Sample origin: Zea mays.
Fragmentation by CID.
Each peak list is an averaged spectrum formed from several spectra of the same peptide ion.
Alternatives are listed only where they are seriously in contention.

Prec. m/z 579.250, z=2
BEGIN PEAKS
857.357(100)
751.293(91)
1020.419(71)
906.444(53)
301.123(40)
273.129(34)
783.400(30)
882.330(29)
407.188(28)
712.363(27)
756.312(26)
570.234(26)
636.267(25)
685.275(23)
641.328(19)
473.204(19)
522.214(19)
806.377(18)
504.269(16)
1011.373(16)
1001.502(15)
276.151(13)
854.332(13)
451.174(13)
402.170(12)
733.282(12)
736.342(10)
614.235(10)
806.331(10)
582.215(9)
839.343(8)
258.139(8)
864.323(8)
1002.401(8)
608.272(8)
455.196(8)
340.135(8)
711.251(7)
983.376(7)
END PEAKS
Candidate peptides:
  HYTAYDMEK, probability 0.99
Modifications: none
Elemental formula: C51H72N12O17S
Theoretical neutral mass: 1156.4859 Da
Share of listed intensity explained: 74%
Explained peaks:
857.357 y7
751.293 b6
1020.419 y8
301.123 b2
273.129 a2
882.330 b7
407.188 y3
756.312 y6
570.234 precursor-H2O²⁺
636.267 b5
685.275 y5
473.204 b4
522.214 y4
1011.373 b8
276.151 y2
854.332 a7
451.174 TAYD internal
402.170 b3
733.282 b6-H2O
839.343 y7-H2O
258.139 y2-H2O
864.323 b7-H2O
1002.401 y8-H2O
608.272 a5
455.196 b4-H2O
983.376 a8